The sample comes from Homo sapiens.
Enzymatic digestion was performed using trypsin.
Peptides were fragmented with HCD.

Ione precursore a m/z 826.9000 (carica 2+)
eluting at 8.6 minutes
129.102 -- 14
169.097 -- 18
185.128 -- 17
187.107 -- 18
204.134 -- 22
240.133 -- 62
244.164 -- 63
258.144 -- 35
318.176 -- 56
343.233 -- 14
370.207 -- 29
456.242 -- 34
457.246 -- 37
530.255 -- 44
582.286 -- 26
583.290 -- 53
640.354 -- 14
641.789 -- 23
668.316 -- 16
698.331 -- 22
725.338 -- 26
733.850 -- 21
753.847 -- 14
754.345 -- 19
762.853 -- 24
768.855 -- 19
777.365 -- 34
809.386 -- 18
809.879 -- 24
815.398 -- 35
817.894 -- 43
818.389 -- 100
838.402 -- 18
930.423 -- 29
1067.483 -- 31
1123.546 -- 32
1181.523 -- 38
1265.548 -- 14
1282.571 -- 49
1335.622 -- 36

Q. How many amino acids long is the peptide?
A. 15 residues in total.

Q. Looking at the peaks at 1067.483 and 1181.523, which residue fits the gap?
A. Observed difference: 114.040. Matching residue: asparagine (N). Residue mass: 114.043.

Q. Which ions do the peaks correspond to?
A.
* 818.389 = precursor-17^2+
* 240.133 = b3-18
* 318.176 = y3
* 1282.571 = y11
* 530.255 = y5
* 817.894 = precursor-18^2+
* 1181.523 = y10
* 1335.622 = b12
* 815.398 = y7
* 258.144 = b3
* 777.365 = y14^2+
* 1123.546 = b10
* 1067.483 = y9
* 930.423 = y8
* 725.338 = b13^2+
* 641.789 = y11^2+
* 204.134 = y2
* 698.331 = y12^2+
* 733.850 = y13^2+
* 768.855 = y14-17^2+
* 754.345 = b14^2+ isotope
* 169.097 = b2-18
* 838.402 = b8
* 187.107 = b2
* 185.128 = internal AL
* 668.316 = b12^2+
* 129.102 = y1-18
* 753.847 = b14^2+
* 1265.548 = y11-17

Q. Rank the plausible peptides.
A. VSALTNHDREPDNGK
ID confidence: confident, 99%

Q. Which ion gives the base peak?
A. The peak at m/z 818.389 comes from precursor-17^2+, that is, the whole peptide after loss of ammonia.

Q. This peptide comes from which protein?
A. Fibrosin-1-like protein (FBRSL1, Q9HCM7), residues 758 to 772.